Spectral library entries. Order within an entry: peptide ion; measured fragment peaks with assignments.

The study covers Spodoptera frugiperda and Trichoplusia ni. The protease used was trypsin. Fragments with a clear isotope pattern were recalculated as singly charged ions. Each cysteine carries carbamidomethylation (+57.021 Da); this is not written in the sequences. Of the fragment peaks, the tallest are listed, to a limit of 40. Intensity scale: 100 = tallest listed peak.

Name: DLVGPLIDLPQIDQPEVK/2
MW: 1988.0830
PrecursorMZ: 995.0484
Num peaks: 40
155.081 8 int(GP)
183.149 8 int(PL-CO)
201.123 18 a2+
211.143 10 int(PL)
226.118 7 int(PQ)
229.119 22 b2+
246.181 6 y2+
268.166 13 int(GPL)
324.230 3 int(PLI)
326.171 9 int(DLP)
328.186 3 b3+
342.201 5 int(LID)
353.254 9
381.249 3 int(GPLI)
383.192 7
396.249 3
439.256 22 int(PLID)
454.230 8 int(DLPQ)
472.277 35 y4+
496.277 13
582.290 9 int(PQIDQ)
583.307 13 y5-NH3+
595.343 7 b6+
600.337 10 y5+
609.361 5
715.356 13 y6+
732.375 3
828.447 6 y7+
907.451 3
956.512 3 y8+
1053.558 100 y9+
1166.641 29 y10+
1281.672 51 y11+
1322.653 3
1394.754 19 y12+
1395.738 9
1463.743 7
1604.882 14 y14+
1661.912 11 y15+
1989.772 5
ID confidence: secure

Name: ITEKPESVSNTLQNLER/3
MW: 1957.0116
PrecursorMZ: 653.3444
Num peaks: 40
129.103 15
147.112 3
175.120 16 y1+
178.236 4
187.144 12 a2+
197.129 5 b2-H2O+
215.138 11 b2+
240.134 3
285.121 5
304.159 8 y2+
355.070 5
356.071 8
359.027 21
361.027 19
417.245 9 y3+
429.089 4
430.087 4
431.088 14
531.288 32 y4+
571.281 4
642.329 10 y5-NH3+
659.348 100 y5+
763.380 3
764.375 4
767.390 5 b7-H2O+
772.431 52 y6+
785.404 19 b7+
808.430 4
842.379 4
873.478 32 y7+
884.476 21 b8+
918.474 4
953.492 4 b9-H2O+
970.507 3 y8-NH3+
971.483 4
972.499 8
987.519 17 y8+
1057.526 15 y9-NH3+
1074.555 22 y9+
1486.762 4 y13+
ID confidence: secure

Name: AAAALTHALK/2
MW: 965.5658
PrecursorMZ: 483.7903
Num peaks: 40
120.081 40
129.102 24 y1-H2O+
143.082 60 b2+
147.113 15 y1+
166.061 12
169.097 14
178.211 14
183.149 36
191.118 10
194.093 34
207.113 37
214.119 41 b3+
273.135 13
275.138 9
284.104 34
301.130 65
310.149 12 int(THA)
351.201 13
370.181 13
377.237 10 y7++
399.216 9
412.757 9 y8++
423.235 11 int(ALTH)
427.211 11
427.709 12
456.235 26
494.270 9
528.258 9
569.341 37 y5+
592.278 11
656.321 30
668.345 97
682.427 33 y6+
695.329 9
713.337 82
714.351 9
739.349 100
753.464 50 y7+
757.367 64
824.494 81 y8+
ID confidence: secure

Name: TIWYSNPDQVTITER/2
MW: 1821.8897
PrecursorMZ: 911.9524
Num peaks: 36
120.081 4
129.102 3
144.304 4
157.883 4
159.092 42 imm(W)
175.119 6 y1+
178.233 23
187.144 24 a2+
194.933 4
215.139 8 b2+
322.155 18
341.150 4
401.221 7 b3+
405.211 13 y3+
573.325 9
619.339 9 y5+
659.436 5
846.468 16 y7+
860.382 5
875.409 9
881.409 19
890.410 33
998.034 5
1041.517 5 y9-NH3+
1058.548 100 y9+
1172.580 18 y10+
1173.606 7
1259.617 48 y11+
1260.642 19
1380.042 5
1422.688 36 y12+
1423.709 8
1548.884 4
1550.857 5
1608.763 15 y13+
1785.902 8
ID confidence: secure

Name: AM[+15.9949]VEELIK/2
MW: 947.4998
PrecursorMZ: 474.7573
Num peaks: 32
120.081 7
129.102 38 y1-H2O+
129.123 4
130.086 14 y1-NH3+
134.625 5
136.076 7
138.055 82
147.113 46 y1+
155.081 13 b2-CH4SO+
166.412 5
175.120 21
185.165 46
189.483 6
202.053 24
205.894 7
213.160 8
219.081 27 b2+
221.103 41
229.121 8
260.198 21 y2+
358.163 13 int(VEE)
471.244 25 int(VEEL)
502.324 7 y4+
607.323 13
625.316 21 b6-CH4SO+
630.398 8
631.367 47 y5+
674.373 9
701.435 7
730.436 100 y6+
738.366 26
884.510 66
ID confidence: secure